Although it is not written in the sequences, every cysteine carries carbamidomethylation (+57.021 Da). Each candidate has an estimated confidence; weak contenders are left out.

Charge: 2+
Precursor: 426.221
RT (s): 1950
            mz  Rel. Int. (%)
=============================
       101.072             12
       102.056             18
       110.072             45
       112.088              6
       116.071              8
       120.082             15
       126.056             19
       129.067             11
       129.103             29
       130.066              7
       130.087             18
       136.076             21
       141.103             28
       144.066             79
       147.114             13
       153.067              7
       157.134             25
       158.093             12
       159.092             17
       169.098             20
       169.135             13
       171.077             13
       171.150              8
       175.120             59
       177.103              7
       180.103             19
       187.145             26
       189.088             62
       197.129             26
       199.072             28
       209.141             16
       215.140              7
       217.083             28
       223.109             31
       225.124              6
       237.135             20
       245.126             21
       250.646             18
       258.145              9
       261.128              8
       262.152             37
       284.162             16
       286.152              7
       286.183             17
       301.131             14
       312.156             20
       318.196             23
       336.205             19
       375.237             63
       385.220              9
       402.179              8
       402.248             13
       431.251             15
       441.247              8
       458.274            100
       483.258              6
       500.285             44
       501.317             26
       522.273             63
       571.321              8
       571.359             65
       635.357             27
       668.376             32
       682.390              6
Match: DTLM(+15.99)ISR
Estimated confidence: 90%
Formula: C34H62N10O13S | Explained intensity: 40% | Backbone bonds with an ion: 5 of 6
Fragment ions: y4-CH4SO at 458.27 | y5-CH4SO at 571.36 | y3 at 375.24 | y4 at 522.27 | a2 at 189.09 | y1 at 175.12 | y2 at 262.15 | b2 at 217.08 | b2-H2O at 199.07 | y5 at 635.36 | y2-NH3 at 245.13 | b3-H2O at 312.16 | y1-NH3 at 158.09 | immonium R-NH3 at 112.09

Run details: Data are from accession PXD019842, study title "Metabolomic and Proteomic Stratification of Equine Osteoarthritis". Organism(s): Equus caballus. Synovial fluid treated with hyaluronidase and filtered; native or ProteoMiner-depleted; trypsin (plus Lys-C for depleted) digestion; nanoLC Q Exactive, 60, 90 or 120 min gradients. Recorded for this sample: material: synovial fluid; extract: ProteoMiner depleted. The protease here was trypsin. The mass spectrometer used for acquisition was Q Exactive.